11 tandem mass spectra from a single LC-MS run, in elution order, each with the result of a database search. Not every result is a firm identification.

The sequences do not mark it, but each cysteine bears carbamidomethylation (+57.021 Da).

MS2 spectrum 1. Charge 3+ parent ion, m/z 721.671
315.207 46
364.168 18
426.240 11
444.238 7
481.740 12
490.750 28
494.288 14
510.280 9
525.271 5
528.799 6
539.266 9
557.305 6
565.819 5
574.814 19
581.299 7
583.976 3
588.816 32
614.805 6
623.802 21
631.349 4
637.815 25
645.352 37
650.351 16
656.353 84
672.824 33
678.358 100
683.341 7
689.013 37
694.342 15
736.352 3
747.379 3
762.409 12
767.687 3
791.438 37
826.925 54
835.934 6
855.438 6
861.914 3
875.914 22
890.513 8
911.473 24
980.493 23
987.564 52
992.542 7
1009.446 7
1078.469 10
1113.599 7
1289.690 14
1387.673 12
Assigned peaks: y3+ +PAK (315.207), y4+ +E (444.238), y5+ +H (581.299), y6+ +P (678.358), y7+ +L (791.438), y8+ +V (890.513), y9+ +P (987.564), y9++ (494.288), b6+ (736.352), b9+ +SEG (1009.446), y4-H2O+ (426.240), y10-H3PO4++ (528.799), y11-H3PO4+ (1113.599), y11-H3PO4++ (557.305), b5-H3PO4+ (510.280), b9-H3PO4+ (911.473), b10-H3PO4+ (1078.469), b13-H3PO4+ (1387.673), b13-H3PO4++ (694.342), b16-H3PO4++ (875.914), precursor-H3PO4+++ (689.013)
Putative peptide: VRANS[Phospho]KSEGS[Phospho]PVLPHEPAK (90%); VRANSKS[Phospho]EGS[Phospho]PVLPHEPAK (10%)
Positional isomers that this scan does not fully resolve.
Modified residues: phosphorylation on S5 and phosphorylation on S10; Molecular formula: C86H145N27O34P2; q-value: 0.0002; Source protein: TRAF2 and NCK-interacting protein kinase (TNIK, Q9UKE5); Residues the ladder does not order: V1-K6, S7-G9, P17-K19

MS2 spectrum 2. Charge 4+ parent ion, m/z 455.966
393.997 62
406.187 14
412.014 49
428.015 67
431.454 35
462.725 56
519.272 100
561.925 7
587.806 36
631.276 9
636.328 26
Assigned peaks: y6++ (406.187), y7++ +L (462.725), y8++ +L (519.272), y9++ +H (587.806), y10++ +P (636.328), y5-NH3+ (631.276)
Putative peptide: DRT[Phospho]PPHLLYSDRDR (90%)
Modified residues: phosphorylation on T3; Molecular formula: C74H118N25O27P; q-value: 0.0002; Source protein: Putative RNA-binding protein 15B (RBM15B, Q8NDT2); Residues the ladder does not order: D1-P4, Y9-R14

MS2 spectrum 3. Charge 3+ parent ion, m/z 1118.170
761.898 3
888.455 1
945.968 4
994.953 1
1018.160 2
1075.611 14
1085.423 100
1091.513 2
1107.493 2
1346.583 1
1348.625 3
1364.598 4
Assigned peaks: y10+ (1107.493), y12+ +QE (1364.598), b18++ (994.953), y12-H2O+ (1346.583), y25-H3PO4++ (1348.625), b17-H3PO4++ (888.455), b18-H3PO4++ (945.968)
Putative peptide: SDSIRPALNS[Phospho]PVERPSSDQEEGETSAQTER (20%); SDSIRPALNSPVERPSS[Phospho]DQEEGETSAQTER (15%); SDSIRPALNSPVERPS[Phospho]SDQEEGETSAQTER (15%)
Positional isomers that this scan does not fully resolve.

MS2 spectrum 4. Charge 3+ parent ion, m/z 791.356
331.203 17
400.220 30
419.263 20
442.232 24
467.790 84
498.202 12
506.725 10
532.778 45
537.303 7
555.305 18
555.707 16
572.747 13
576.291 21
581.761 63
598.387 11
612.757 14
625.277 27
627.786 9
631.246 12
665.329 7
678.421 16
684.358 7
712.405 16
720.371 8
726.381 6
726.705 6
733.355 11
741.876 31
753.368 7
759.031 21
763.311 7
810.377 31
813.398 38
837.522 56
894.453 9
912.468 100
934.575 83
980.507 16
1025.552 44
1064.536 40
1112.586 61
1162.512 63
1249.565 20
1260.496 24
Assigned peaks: y3+ +PSK (331.203), y4+ +S[Phospho] (498.202), y7+ +PSK (810.377), y11+ (1260.496), b4+ (442.232), b6+ +IE (684.358), b7+ +E (813.398), b8+ +V (912.468), b9+ +L (1025.552), b10+ +S (1112.586), y4-H3PO4+ (400.220), y7-H3PO4+ (712.405), y11-H3PO4+ (1162.512), y11-H3PO4++ (581.761), y12-H3PO4++ (625.277), b5-H2O+ (537.303), b8-H2O+ (894.453)
Putative peptide: SPEKIEEVLSPEGS[Phospho]PSKS[Phospho]PSK (80%); SPEKIEEVLSPEGS[Phospho]PSKSPS[Phospho]K (10%)
Positional isomers that this scan does not fully resolve.
Source protein: Gamma-adducin (ADD3, Q9UEY8)

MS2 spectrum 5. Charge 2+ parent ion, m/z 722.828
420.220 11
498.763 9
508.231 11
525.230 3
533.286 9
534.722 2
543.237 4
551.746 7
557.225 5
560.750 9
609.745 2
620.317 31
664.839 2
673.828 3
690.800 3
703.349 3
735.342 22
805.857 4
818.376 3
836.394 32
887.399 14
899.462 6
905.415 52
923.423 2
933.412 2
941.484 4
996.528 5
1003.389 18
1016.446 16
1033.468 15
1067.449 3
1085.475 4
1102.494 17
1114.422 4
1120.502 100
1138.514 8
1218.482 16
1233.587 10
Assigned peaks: y4+ (533.286), y5+ +S (620.317), y6+ +D (735.342), y7+ +T (836.394), y8+ +S[Phospho] (1003.389), y10+ +SQ (1218.482), y10++ (609.745), y7-H2O+ (818.376), y8-H3PO4+ (905.415), y9-H3PO4+ (1033.468), y9-NH3+ (1114.422), y9-H2O++ (557.225), y10-H3PO4+ (1120.502), y10-H3PO4++ (560.750), y11-H3PO4+ (1233.587)
Putative peptide: ILSQS[Phospho]TDSLNMR (90%); ILSQST[Phospho]DSLNMR (5%)
Positional isomers that this scan does not fully resolve.
Modified residues: phosphorylation on S5; Molecular formula: C55H98N17O24PS; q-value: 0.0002; Source protein: Rho guanine nucleotide exchange factor 2 (ARHGEF2, Q92974); Residues the ladder does not order: S3-Q4, L9-R12

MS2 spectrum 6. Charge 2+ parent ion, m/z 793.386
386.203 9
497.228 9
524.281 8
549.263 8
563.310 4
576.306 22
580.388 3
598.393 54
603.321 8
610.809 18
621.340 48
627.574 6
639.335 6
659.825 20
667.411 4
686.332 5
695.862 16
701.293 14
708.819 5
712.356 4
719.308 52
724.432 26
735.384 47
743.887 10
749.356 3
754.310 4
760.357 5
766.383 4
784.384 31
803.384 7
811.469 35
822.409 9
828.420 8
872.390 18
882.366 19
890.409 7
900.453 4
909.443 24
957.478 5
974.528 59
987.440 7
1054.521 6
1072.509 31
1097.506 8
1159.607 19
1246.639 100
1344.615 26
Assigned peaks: y5+ (598.393), y7+ +GS[Phospho] (822.409), y8+ +S (909.443), y9+ +Y (1072.509), y12+ +SGQ (1344.615), b4+ (386.203), y6-H3PO4+ (667.411), y7-H3PO4+ (724.432), y8-H3PO4+ (811.469), y9-H3PO4+ (974.528), y11-H3PO4+ (1159.607), y12-H3PO4+ (1246.639), b5-NH3+ (497.228), b9-H3PO4+ (890.409), b10-H3PO4+ (987.440), precursor-H2O++ (784.384)
Putative peptide: QISGQYSGS[Phospho]PQLLK (99%)
Modified residues: phosphorylation on S9; Molecular formula: C66H109N18O25P; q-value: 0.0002; Source protein: Dedicator of cytokinesis protein 7 (DOCK7, Q96N67); Residues the ladder does not order: Q1-I2, S3-G4, G8-S9, P10-K14

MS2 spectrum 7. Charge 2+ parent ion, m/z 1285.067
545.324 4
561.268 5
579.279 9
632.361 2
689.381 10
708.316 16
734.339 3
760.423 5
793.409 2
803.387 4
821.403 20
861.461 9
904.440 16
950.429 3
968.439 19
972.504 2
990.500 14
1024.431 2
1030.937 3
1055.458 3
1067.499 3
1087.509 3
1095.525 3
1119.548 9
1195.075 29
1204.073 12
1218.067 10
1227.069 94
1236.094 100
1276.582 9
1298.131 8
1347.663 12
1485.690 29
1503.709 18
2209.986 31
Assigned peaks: y5+ (545.324), y6+ +S (632.361), y7+ +G (689.381), y8+ +A (760.423), y9+ +T (861.461), y10+ +E (990.500), y11+ +E (1119.548), y13+ +DL (1347.663), b5+ (579.279), b6+ +E (708.316), b7+ +L (821.403), b8+ +M[Oxidation] (968.439), b9+ +S (1055.458), y10-H2O+ (972.504), y15-H3PO4+ (1503.709), b5-H2O+ (561.268), b7-H2O+ (803.387), b8-CH4SO+ (904.440), b8-H2O+ (950.429), a7+ (793.409), precursor-H3PO4++ (1236.094)
Putative peptide: SFSKEELM[Oxidation]SS[Phospho]DLEETAGSTSIPK (95%)
Modified residues: oxidation on M8 and phosphorylation on S10; Molecular formula: C104H170N25O46PS; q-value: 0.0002; Source protein: Nucleolar protein 56 (NOP56, O00567); Residues the ladder does not order: S1-E5, D11-L12, T19-K23

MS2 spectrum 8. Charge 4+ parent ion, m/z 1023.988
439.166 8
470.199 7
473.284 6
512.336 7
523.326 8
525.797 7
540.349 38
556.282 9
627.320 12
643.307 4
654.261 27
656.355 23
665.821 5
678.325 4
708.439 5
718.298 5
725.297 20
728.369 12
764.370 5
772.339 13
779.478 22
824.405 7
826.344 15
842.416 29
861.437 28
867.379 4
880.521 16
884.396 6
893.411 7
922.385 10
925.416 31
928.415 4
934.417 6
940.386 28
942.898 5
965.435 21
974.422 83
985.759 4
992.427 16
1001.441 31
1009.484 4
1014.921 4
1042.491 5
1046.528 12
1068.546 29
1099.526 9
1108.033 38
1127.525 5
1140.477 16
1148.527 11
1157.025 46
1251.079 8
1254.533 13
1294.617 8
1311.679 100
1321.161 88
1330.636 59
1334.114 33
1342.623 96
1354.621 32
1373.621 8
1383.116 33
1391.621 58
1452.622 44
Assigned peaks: y3+ +S[Phospho]PR (439.166), y5+ +SQ (654.261), y6+ +A (725.297), y7+ +T (826.344), y8+ +N (940.386), y10+ +AE (1140.477), y13+ +PTN (1452.622), y21++ (1157.025), y26++ (1391.621), b5+ (540.349), b7+ +PA (708.439), b8+ +A (779.478), b9+ +T (880.521), b13+ (1311.679), b13++ (656.355), b26++ (1321.161), y5-H3PO4+ (556.282), y6-H3PO4+ (627.320), y7-H3PO4+ (728.369), y8-H3PO4+ (842.416), y8-H2O+ (922.385), y10-H3PO4+ (1042.491), y13-H3PO4+ (1354.621), y13-NH3++ (718.298), y21-H3PO4++ (1108.033), y21-NH3++ (1148.527), y26-H3PO4++ (1342.623), y26-NH3++ (1383.116), b5-NH3+ (523.326), b11-H2O++ (525.797), internal PSGNN (470.199)
Putative peptide: KLNLAPAATTSNEPSGNNPPTHLSLDPTNAENTASQS[Phospho]PR (85%)
Modified residues: phosphorylation on S37; Molecular formula: C167H271N52O66P; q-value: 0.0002; Source protein: Death domain-associated protein 6 (DAXX, Q9UER7); Residues the ladder does not order: K1-A5, P6-A7, T10-E13, P14-N18, P19-D26, P27-N29, A30-E31, S35-Q36, S37-R39

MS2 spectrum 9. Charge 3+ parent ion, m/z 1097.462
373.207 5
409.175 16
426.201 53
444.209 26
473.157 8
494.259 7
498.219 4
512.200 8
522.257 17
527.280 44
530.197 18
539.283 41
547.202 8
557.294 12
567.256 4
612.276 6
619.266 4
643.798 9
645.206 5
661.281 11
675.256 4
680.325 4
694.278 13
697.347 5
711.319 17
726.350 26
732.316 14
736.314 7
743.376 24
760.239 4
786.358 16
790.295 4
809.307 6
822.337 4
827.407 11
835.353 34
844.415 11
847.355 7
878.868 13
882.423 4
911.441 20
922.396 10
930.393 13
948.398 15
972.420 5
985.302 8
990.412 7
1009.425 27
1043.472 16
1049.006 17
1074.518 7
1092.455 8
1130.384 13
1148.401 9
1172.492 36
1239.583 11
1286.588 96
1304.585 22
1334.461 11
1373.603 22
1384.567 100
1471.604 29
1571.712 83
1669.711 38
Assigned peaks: y3+ +PEK (373.207), y5+ +PG (527.280), y6+ +S[Phospho] (694.278), y7+ +D (809.307), y8+ +L (922.396), y9+ +S (1009.425), y10+ +Y (1172.492), y12+ +PD (1384.567), y13+ +S (1471.604), y13++ (736.314), y15+ +PT (1669.711), y15++ (835.353), y16++ +S (878.868), b6+ (661.281), b7+ +A (732.316), b8+ +D (847.355), b9+ +T (948.398), y7-H3PO4+ (711.319), y9-H3PO4+ (911.441), y10-H3PO4+ (1074.518), y12-H3PO4+ (1286.588), y12-H3PO4++ (643.798), y13-H3PO4+ (1373.603), y15-H3PO4+ (1571.712), y15-H3PO4++ (786.358), b9-H2O+ (930.393), b10-H2O+ (1043.472), internal PTSPD (498.219)
Putative peptide: ALSEEMADTLEEGSASPTSPDYSLDS[Phospho]PGPEK (99%)
Modified residues: phosphorylation on S26; Molecular formula: C134H209N32O60PS; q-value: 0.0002; Source protein: SAM and SH3 domain-containing protein 3 (SASH3, O75995); Residues the ladder does not order: A1-M6, L10-A15, P17-T18, P20-D21, P27-G28, P29-K31

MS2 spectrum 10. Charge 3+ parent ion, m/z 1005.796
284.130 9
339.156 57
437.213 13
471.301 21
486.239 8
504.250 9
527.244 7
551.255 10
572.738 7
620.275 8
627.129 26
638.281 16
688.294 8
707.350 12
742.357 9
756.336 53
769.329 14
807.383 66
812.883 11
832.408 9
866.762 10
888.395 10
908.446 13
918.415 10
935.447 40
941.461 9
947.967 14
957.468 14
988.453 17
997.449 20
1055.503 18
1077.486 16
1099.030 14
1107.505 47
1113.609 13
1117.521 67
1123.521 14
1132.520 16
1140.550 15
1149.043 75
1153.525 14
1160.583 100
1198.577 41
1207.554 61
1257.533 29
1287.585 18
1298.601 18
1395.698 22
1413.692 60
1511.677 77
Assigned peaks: y3+ +FDR (437.213), y6+ +PIC (807.383), y7+ +Q (935.447), y9+ +PK (1160.583), y12+ +PSS[Phospho] (1511.677), y12++ (756.336), y13++ +L (812.883), y17++ (1055.503), b4+ (504.250), b20++ (1153.525), y7-NH3+ (918.415), y12-H3PO4+ (1413.692), y12-H3PO4++ (707.350), y16-NH3++ (997.449), b4-H2O+ (486.239), b8-H2O+ (888.395), b9-NH3+ (988.453), b10-NH3+ (1117.521)
Putative peptide: ELNFVTDSVEQELPSS[Phospho]PKQPICFDR (80%); ELNFVTDSVEQELPS[Phospho]SPKQPICFDR (10%)
Positional isomers that this scan does not fully resolve.
Source protein: Centrosomal protein of 76 kDa (CEP76, Q8TAP6)

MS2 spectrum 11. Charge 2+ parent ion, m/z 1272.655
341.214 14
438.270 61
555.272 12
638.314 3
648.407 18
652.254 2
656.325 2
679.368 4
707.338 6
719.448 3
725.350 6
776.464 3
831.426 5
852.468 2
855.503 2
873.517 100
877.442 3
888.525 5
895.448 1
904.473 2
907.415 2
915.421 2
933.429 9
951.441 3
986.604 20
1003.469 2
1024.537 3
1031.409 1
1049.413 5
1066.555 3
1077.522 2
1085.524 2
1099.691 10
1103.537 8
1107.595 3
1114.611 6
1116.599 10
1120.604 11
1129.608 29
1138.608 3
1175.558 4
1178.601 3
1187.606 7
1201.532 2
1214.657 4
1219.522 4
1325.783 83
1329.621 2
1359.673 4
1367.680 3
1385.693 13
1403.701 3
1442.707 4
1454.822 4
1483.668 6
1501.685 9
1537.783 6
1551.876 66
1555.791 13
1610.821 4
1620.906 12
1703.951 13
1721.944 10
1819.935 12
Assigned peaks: y3+ +PPK (341.214), y4+ +P (438.270), y6+ +PL (648.407), y7+ +A (719.448), y8+ +G (776.464), y9+ +P (873.517), y10+ +L (986.604), y11+ +L (1099.691), y13+ +PE (1325.783), y14+ +E (1454.822), y15+ +P (1551.876), y17+ +TS[Phospho] (1819.935), y23++ (1187.606), b12+ (1219.522), y16-H3PO4+ (1620.906), y17-H3PO4+ (1721.944), y23-H3PO4++ (1138.608), y23-H2O++ (1178.601), b10-H3PO4+ (895.448), internal PEPELL (679.368)
Putative peptide: GIPLATGDTS[Phospho]PEPELLPGAPLPPPK (95%)
Modified residues: phosphorylation on S10; Molecular formula: C113H183N26O38P; Source protein: Eukaryotic translation initiation factor 3 subunit G (EIF3G, O75821); Residues the ladder does not order: G1-I2, P3-D8, T9-S10, P13-E14, P20-L21, P23-K25

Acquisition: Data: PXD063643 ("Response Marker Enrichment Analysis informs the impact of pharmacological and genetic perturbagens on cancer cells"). The sample was sourced from Homo sapiens. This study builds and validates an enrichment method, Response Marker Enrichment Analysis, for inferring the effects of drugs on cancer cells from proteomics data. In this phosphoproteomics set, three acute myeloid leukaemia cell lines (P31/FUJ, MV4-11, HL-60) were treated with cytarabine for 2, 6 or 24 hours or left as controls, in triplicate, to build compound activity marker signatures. Cleavage enzyme: trypsin. The instrument used was Q Exactive.